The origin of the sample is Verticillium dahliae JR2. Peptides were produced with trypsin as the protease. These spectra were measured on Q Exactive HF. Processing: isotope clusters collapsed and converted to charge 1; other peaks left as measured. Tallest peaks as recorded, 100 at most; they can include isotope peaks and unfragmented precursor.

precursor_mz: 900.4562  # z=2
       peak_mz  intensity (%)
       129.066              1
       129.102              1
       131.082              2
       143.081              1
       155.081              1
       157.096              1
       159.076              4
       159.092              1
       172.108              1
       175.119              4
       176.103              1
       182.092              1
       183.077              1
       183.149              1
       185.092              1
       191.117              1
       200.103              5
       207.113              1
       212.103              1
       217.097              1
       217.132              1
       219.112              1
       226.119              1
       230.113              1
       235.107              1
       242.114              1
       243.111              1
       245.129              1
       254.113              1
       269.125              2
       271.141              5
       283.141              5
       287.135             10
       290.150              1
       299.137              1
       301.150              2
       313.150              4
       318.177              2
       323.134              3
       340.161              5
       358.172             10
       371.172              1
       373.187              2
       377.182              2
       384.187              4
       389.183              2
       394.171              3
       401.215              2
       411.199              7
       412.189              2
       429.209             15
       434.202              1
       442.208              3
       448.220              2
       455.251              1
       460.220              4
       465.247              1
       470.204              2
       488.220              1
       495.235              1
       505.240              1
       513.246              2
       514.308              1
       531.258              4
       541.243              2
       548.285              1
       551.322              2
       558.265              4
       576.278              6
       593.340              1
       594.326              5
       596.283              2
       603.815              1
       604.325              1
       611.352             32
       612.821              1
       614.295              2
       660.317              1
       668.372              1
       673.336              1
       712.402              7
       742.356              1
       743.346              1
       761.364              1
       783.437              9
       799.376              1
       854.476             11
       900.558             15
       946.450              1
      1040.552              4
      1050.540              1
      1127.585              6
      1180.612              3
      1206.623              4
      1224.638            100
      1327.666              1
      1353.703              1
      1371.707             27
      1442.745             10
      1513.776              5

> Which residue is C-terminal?
The residue is arginine (R).

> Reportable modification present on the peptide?
No reportable modification.

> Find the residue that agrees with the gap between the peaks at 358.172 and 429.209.
Spacing 71.037 -> alanine (A), residue mass 71.037.

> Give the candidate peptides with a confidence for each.
#1 SAQAAFPSWAATPPLER, 0.98

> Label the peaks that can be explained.
a2 at 131.082; internal AA at 143.081; internal PS-CO at 157.096; b2 at 159.076; imm(W) at 159.092; internal AQ-CO at 172.108; y1 at 175.119; internal PS at 185.092; internal AF-CO at 191.117; internal AQ at 200.103; internal FP-CO at 217.132; internal AF at 219.112; internal FP at 245.129; b3-H2O at 269.125; internal AQA at 271.141; b3 at 287.135; internal AAF at 290.150; b4-H2O at 340.161; b4 at 358.172; internal PSW at 371.172; a5 at 401.215; b5-H2O at 411.199; b5 at 429.209; internal PSWA at 442.208; internal PSWAA at 513.246; a6 at 548.285; b6-H2O at 558.265; b6 at 576.278; y5-H2O at 593.340; y5-NH3 at 594.326; y11-H2O++ at 603.815; y5 at 611.352; y11++ at 612.821; internal PSWAAT at 614.295; b7 at 673.336; y6 at 712.402; b8-H2O at 742.356; y7 at 783.437; y8 at 854.476; b9 at 946.450; y9 at 1040.552; y10 at 1127.585; y11-H2O at 1206.623; y11 at 1224.638; y12-H2O at 1353.703; y12 at 1371.707; y13 at 1442.745; y14 at 1513.776

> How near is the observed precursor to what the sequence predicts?
theoretical_mz=900.4574; error=-1.3 ppm.

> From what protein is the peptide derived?
aldehyde dehydrogenase (NAD(+)) (BJF96_g7312, A0A2J8DZ44), residues 56 to 72.